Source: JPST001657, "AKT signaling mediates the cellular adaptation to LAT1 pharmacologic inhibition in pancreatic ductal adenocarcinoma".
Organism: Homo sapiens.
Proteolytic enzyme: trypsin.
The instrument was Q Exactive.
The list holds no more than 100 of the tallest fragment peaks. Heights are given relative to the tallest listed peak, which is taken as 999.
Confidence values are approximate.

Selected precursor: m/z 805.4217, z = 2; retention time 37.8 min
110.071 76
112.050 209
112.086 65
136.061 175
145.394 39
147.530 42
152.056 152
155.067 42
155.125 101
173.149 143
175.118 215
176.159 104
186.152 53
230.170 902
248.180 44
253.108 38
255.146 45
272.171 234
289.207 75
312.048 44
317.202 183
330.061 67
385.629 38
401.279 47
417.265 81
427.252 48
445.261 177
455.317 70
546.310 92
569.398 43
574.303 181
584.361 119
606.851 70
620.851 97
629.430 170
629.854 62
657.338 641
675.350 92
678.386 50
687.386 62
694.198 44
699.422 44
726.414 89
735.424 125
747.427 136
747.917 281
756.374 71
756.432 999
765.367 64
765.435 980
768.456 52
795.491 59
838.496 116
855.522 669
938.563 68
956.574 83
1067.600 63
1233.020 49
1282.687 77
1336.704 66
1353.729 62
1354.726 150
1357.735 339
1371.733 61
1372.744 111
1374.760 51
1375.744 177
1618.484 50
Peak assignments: 175.118: y1; 272.171: y2; 629.430: y3; 855.522: y5; 317.202: b1; 445.261: b2; 574.303: b3; 255.146: y2-NH3; 838.496: y5-NH3; 938.563: y6-H3PO4; 1067.600: y7-H3PO4; 427.252: b2-H2O; 657.338: b4-H3PO4; 620.851: b7-H3PO4++; 289.207: a1; 417.265: a2; 546.310: a3; 756.432: precursor-H3PO4++; 455.317: internal-K(+229.16)P; 584.361: internal-PEK(+229.16); 112.086: Imm-R-NH3; 230.170: tag ion
Rank 1: (+229.16)-SQET(+79.97)PEK(+229.16)PR (confidence 99%)
Modified residues: a TMT 6/10/11-plex tag on the N-terminus, phosphorylation on T4 and a TMT 6/10/11-plex tag on K7 | Chemical formula: C60[13C]8H115N16[15N]2O24P | Precursor mass error: +0.6 ppm | Backbone bonds with an ion: 7 of 8 | Protein: Male-specific lethal 1 homolog (MSL1, Q68DK7) | Protein positions: 383-391 | Organism: Homo sapiens | Neutral mass: 1608.829 Da | Order taken from the database: P5-E6